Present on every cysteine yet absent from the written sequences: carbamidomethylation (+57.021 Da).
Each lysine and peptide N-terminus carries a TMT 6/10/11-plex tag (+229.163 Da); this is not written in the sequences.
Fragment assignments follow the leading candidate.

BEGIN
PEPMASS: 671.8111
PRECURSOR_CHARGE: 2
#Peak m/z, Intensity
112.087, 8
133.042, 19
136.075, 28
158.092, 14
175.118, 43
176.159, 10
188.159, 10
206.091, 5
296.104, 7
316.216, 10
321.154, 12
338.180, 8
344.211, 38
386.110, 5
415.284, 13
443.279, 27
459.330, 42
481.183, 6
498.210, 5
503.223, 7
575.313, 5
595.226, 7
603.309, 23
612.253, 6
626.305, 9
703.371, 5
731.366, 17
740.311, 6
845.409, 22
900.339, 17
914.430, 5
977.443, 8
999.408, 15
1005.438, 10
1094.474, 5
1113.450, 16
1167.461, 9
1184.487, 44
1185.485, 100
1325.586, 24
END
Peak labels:
175.12 → y1 +R
338.18 → y2 +Y
498.21 → y3 +C
612.25 → y4 +N
740.31 → y5 +Q
900.34 → y6 +C
999.41 → y7 +V
344.21 → b1 +N
443.28 → b2 +V
603.31 → b3 +C
731.37 → b4 +Q
845.41 → b5 +N
1005.44 → b6 +C
158.09 → y1-NH3
321.15 → y2-NH3
481.18 → y3-NH3
595.23 → y4-NH3
316.22 → a1
415.28 → a2
575.31 → a3
703.37 → a4
977.44 → a6
112.09 → immonium R-NH3
133.04 → immonium C(cam)
136.08 → immonium Y
Putative peptide: NVCQNCYR 99%
Modified residues: only the fixed ones
Molecular formula: C51[13C]4H88N17[15N]O17S2
Calculated monoisotopic mass: 1341.6121 Da
Bonds covered: 7 of 7
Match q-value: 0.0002

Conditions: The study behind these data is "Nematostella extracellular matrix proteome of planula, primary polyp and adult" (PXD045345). The biological source of the sample is Nematostella vectensis. Recorded for this sample: material: decellularized mesoglea (extracellular matrix). Proteins were cut into peptides with trypsin. Source instrument: Q Exactive.